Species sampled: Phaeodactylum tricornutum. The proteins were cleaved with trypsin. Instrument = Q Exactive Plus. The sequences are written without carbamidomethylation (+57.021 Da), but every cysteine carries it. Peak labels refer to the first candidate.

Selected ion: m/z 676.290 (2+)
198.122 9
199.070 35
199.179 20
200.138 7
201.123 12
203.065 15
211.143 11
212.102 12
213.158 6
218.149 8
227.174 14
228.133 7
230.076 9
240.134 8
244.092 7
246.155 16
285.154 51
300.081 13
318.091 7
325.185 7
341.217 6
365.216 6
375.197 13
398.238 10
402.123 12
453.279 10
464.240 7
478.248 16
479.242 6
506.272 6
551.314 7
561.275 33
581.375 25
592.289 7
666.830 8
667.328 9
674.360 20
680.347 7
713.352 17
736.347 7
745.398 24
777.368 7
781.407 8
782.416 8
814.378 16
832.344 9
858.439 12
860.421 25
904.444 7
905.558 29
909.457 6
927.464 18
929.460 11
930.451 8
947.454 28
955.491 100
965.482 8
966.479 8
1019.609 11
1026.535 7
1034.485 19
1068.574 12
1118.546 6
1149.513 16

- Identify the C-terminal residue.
  That is arginine (R).

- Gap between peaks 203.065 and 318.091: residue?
  The spacing comes out at 115.026. That corresponds to aspartate (D), residue mass 115.027.

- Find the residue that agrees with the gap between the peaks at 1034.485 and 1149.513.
  Gap: 115.028 | Match: aspartate (D) | Residue mass: 115.027

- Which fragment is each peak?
  561.275 = y4; 947.454 = y8; 860.421 = y7; 745.398 = y6; 674.360 = y5; 1034.485 = y9; 246.155 = y2; 1149.513 = y10; 203.065 = b2; 375.197 = y3; 300.081 = b3-H2O; 318.091 = b3

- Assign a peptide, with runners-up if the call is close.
  DSDSSDALWEAR
Assignment confidence: 99%

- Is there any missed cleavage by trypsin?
  Count: 0.